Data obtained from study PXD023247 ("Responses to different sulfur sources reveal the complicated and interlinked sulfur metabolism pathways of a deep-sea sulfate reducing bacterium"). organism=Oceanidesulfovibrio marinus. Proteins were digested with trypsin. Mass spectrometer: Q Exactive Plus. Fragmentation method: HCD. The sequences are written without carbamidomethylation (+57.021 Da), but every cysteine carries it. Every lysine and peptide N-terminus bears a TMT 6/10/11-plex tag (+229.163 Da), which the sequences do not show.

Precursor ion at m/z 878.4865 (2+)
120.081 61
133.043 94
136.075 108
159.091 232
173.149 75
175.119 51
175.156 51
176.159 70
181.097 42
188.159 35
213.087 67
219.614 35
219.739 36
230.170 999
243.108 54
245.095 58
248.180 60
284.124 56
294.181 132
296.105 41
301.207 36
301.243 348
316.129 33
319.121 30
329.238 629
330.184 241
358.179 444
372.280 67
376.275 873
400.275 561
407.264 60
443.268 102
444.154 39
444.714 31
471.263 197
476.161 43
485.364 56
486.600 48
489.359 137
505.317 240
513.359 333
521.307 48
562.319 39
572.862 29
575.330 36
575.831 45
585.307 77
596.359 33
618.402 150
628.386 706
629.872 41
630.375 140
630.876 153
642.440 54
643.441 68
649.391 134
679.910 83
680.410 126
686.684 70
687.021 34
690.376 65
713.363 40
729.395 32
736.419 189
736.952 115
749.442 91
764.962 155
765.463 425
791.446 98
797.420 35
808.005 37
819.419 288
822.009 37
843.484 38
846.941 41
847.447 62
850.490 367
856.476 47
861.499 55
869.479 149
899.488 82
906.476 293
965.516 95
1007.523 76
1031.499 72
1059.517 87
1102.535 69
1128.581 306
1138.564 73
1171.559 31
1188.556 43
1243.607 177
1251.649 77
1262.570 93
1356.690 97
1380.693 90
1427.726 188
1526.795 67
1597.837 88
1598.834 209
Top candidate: VAIDYDTMLEK, probability 0.99
Mods: only the fixed ones | Mass error: +3.1 ppm
Assignments: 376.275 -> y1, 505.317 -> y2, 618.402 -> y3, 749.442 -> y4, 850.490 -> y5, 965.516 -> y6, 1128.581 -> y7, 1243.607 -> y8, 1356.690 -> y9, 1427.726 -> y10, 329.238 -> b1, 400.275 -> b2, 513.359 -> b3, 628.386 -> b4, 791.446 -> b5, 906.476 -> b6, 1007.523 -> b7, 1138.564 -> b8, 1251.649 -> b9, 1380.693 -> b10, 301.243 -> a1, 372.280 -> a2, 485.364 -> a3, 869.479 -> parent-H2O++, 136.075 -> imm(Y), 230.170 -> whole tag
Probable co-eluting peptide: AFNQEPDACWECYSCIK/3 at m/z 879.40, with 489.359 -> y2, 562.319 -> b3, 649.391 -> y3, 690.376 -> b4, 736.419 -> y4, 819.419 -> b5, 899.488 -> y5, 1031.499 -> b7, 1059.517 -> y6, 1102.535 -> b8, 1188.556 -> y7, 1262.570 -> b9